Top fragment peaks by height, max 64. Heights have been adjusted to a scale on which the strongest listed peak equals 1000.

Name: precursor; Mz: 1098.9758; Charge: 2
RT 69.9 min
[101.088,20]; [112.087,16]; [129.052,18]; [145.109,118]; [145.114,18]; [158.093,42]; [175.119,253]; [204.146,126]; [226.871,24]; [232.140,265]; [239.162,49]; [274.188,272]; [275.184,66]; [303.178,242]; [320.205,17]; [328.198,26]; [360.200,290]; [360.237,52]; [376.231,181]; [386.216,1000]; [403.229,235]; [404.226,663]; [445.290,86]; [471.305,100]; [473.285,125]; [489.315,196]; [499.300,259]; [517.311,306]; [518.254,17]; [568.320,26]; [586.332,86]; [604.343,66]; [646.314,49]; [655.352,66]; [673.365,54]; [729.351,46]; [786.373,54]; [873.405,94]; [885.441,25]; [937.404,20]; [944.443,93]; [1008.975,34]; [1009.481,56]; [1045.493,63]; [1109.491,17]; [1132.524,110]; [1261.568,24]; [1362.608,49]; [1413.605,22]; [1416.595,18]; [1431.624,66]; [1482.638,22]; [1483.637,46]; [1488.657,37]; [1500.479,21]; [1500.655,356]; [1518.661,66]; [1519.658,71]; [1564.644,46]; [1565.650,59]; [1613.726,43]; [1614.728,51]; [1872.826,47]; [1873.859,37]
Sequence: (+144.10)-SATLSS(+79.97)TESTASGM(+15.99)QDEVR
P(correct): 50%
Competing matches: (+144.10)-SATLSSTES(+79.97)TASGM(+15.99)QDEVR (confidence 25%); (+144.10)-SATLSST(+79.97)ESTASGM(+15.99)QDEVR (confidence 20%)
The site of the modification is ambiguous.
Protein's organism: Mus musculus
Measured neutral mass: 2195.937 Da
Identified fragments for the leading candidate: y1 (175.119); y2 (274.188); y3 (403.229); y4 (518.254); y5 (646.314); y8 (937.404); y10 (1109.491); b1 (232.140); b2 (303.178); b3 (404.226); b4 (517.311); b5 (604.343); y1-NH3 (158.093); y6-CH4SO (729.351); y7-CH4SO (786.373); y8-CH4SO (873.405); y9-CH4SO (944.443); y10-CH4SO (1045.493); y11-CH4SO (1132.524); y12-CH4SO (1261.568); y13-CH4SO (1362.608); b3-H2O (386.216); b4-H2O (499.300); b5-H2O (586.332); b6-H3PO4 (673.365); a1 (204.146); a2 (275.184); a3 (376.231); a4 (489.315); imm(R-NH3) (112.087); intact tag (145.109)

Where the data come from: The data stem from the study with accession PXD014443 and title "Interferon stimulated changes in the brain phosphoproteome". Species: Mus musculus. The sample: material: primary astrocytes; extract: singly phosphorylated peptides; fraction: 2. Enzymatic digestion was performed using trypsin. The data come from Q Exactive.